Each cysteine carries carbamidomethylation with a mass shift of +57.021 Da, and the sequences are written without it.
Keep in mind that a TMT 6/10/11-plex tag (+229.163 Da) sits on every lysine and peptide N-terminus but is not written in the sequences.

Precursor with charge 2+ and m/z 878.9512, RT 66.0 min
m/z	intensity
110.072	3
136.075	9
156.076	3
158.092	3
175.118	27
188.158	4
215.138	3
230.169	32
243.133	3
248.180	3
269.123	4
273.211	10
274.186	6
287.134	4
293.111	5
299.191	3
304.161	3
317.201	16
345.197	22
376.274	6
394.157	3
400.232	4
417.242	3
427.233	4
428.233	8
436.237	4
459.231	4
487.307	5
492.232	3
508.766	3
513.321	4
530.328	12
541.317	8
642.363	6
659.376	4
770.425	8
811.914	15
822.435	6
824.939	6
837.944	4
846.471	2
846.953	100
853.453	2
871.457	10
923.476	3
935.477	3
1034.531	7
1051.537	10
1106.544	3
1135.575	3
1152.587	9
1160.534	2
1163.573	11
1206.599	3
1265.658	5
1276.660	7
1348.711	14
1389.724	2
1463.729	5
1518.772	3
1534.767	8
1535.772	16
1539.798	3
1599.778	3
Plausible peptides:
* DM(ox)LTQTYELIER 0.99
PTMs: oxidation on M2
Elemental formula: C73[13C]4H126N17[15N]O26S
Calculated monoisotopic mass: 1755.8916 Da
Mass error: -2.1 ppm
Matched intensity: 67%
Backbone bonds with an ion: 11 of 11
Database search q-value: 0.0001
Protein match: General transcription factor 3C polypeptide 1 (Gtf3c1, Q8K284)
Residues: 370-381
Protein's organism: Mus musculus
Measured neutral mass: 1755.888 Da
Order taken from the database: none
Fragment matches:
110.072	3	none
136.075	9	Imm-Y
156.076	3	none
158.092	3	y1-NH3
175.118	27	y1
188.158	4	none
215.138	3	none
230.169	32	whole tag
243.133	3	none
248.180	3	none
269.123	4	none
273.211	10	none
274.186	6	none
287.134	4	y2-NH3
293.111	5	none
299.191	3	none
304.161	3	y2
317.201	16	a1
345.197	22	b1
376.274	6	none
394.157	3	int. TYE
400.232	4	none
417.242	3	y3
427.233	4	none
428.233	8	b2-CH4SO
436.237	4	none
459.231	4	none
487.307	5	none
492.232	3	b2
508.766	3	none
513.321	4	none
530.328	12	y4
541.317	8	b3-CH4SO
642.363	6	b4-CH4SO
659.376	4	y5
770.425	8	b5-CH4SO
811.914	15	none
822.435	6	y6
824.939	6	none
837.944	4	none
846.471	2	none
846.953	100	p-CH4SO++
853.453	2	none
871.457	10	none
923.476	3	y7
935.477	3	b6
1034.531	7	b7-CH4SO
1051.537	10	y8
1106.544	3	none
1135.575	3	none
1152.587	9	y9
1160.534	2	none
1163.573	11	b8-CH4SO
1206.599	3	none
1265.658	5	y10
1276.660	7	b9-CH4SO
1348.711	14	y11-CH4SO
1389.724	2	none
1463.729	5	none
1518.772	3	none
1534.767	8	none
1535.772	16	none
1539.798	3	none
1599.778	3	none

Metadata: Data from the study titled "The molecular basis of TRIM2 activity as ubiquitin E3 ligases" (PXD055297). Organisms in this study: Homo sapiens and Mus musculus. Sample conditions: method: TMT isobaric labelling, high pH reversed-phase fractionation, nanoLC-MS/MS DDA; fraction: fraction 11. Digestion: trypsin. Fragmented using HCD.